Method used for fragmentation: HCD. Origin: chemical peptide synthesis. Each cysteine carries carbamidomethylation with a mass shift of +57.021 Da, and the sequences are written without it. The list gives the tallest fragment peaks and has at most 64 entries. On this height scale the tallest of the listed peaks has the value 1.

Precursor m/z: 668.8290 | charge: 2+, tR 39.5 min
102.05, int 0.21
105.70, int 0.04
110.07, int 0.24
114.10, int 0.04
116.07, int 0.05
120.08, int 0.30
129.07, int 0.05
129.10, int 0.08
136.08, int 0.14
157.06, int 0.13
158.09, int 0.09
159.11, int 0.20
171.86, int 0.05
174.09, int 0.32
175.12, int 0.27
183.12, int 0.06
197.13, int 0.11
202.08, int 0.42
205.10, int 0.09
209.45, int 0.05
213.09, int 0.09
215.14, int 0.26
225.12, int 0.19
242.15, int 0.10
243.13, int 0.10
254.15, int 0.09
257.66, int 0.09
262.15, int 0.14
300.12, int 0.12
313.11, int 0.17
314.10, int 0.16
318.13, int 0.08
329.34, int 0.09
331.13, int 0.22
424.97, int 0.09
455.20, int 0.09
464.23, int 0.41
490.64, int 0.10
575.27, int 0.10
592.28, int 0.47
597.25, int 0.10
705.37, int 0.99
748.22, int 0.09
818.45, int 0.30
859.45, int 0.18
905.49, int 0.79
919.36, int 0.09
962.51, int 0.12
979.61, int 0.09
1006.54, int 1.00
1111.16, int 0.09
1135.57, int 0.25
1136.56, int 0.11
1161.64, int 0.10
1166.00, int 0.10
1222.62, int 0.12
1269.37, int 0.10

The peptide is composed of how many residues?
It has 12 residues.

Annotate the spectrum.
175.12 = y1, 262.15 = y2, 464.23 = y4, 592.28 = y5, 705.37 = y6, 818.45 = y7, 905.49 = y8, 1006.54 = y9, 1135.57 = y10, 1222.62 = y11, 202.08 = b2, 331.13 = b3, 158.09 = y1-17, 575.27 = y5-17, 313.11 = b3-18, 314.10 = b3-17, 174.09 = a2, 242.15 = internal LQ, 300.12 = internal SET-18, 318.13 = internal SET, 102.05 = imm. E

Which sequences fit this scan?
NSETSILQAMSR, 99%

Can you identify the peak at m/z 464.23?
m/z 464.23 is identified as y4, representing the last 4 residues (AMSR), charge 1+.

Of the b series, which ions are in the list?
b2 and b3.

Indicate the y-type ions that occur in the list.
y1, y2, y4, y5, y6, y7, y8, y9, y10 and y11.